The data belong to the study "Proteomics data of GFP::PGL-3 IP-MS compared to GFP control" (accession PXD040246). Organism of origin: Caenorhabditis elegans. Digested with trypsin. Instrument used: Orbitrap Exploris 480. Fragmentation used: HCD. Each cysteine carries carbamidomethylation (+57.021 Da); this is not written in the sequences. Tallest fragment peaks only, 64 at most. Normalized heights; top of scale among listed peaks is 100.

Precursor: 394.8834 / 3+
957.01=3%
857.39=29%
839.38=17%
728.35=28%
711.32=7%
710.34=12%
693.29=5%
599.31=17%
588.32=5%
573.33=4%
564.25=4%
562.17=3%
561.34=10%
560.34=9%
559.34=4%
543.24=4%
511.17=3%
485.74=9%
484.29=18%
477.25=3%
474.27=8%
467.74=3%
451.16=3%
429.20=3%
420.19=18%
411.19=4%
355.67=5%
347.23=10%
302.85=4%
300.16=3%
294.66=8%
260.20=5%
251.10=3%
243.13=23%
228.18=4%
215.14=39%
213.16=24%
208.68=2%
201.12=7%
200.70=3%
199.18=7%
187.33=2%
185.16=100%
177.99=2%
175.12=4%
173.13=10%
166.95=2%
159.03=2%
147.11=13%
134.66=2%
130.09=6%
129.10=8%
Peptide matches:
1) LVLEEN(+0.98)HSIK, firm, 99%
Calculated mass: 1181.6292 Da
Precursor error: -0.7 ppm
Intensity explained: 78%
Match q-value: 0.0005
Neutral mass: 1181.628 Da
Order not fixed by the main ion series: L1-V2
Ion assignments: y1-H2O (129.10); y1-NH3 (130.09); y1 (147.11); int(SI-CO) (173.13); a2 (185.16); int(SI) (201.12); b2 (213.16); int(LE-CO) (215.14); int(LE) (243.13); y2 (260.20); y5++ (300.16); y3 (347.23); y6-H2O++ (355.67); y7-H2O++ (420.19); y7++ (429.20); y4 (484.29); y8++ (485.74); int(EEN(+0.98)H) (511.17); y5 (599.31); y6-H2O (710.34); y6-NH3 (711.32); y6 (728.35); y7-H2O (839.38); y7 (857.39)